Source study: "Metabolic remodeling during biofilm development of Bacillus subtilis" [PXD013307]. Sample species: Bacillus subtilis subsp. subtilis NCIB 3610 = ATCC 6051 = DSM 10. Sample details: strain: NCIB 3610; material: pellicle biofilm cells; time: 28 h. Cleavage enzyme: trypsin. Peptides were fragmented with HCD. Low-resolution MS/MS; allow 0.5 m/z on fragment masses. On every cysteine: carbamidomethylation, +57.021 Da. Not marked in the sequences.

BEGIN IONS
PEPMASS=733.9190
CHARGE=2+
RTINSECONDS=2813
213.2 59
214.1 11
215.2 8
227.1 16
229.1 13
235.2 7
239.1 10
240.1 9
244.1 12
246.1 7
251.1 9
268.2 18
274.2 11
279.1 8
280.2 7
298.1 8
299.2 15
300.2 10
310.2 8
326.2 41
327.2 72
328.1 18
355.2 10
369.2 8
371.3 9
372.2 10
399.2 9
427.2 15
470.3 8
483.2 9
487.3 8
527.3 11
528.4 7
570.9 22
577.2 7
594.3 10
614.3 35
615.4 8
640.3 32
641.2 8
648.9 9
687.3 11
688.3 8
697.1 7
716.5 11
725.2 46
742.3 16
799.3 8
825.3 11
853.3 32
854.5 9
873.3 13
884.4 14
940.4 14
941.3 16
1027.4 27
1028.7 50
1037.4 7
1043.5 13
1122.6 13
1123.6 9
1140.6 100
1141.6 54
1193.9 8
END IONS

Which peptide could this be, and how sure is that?
AVRPGLMQPSLAAR
Match confidence: near certain
Other possibilities: none close

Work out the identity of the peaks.
246.1: y2
614.3: y6
742.3: y7
873.3: y8
1043.5: y10
1140.6: y11
570.9: y11^2+
648.9: y12^2+
327.2: b3
594.3: b6
853.3: b8
427.2: b8^2+
1037.4: b10
229.1: y2-NH3
310.2: b3-NH3
577.2: b6-NH3
299.2: a3
615.4: y6 13C
854.5: b8 13C
1141.6: y11 13C

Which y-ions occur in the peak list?
y2, y6, y7, y8, y10, y11 and y12.

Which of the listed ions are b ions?
b3, b6, b8 and b10.

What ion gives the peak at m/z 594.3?
The ion b6 gives the peak at m/z 594.3; it corresponds to the first 6 residues (AVRPGL), charge 1+.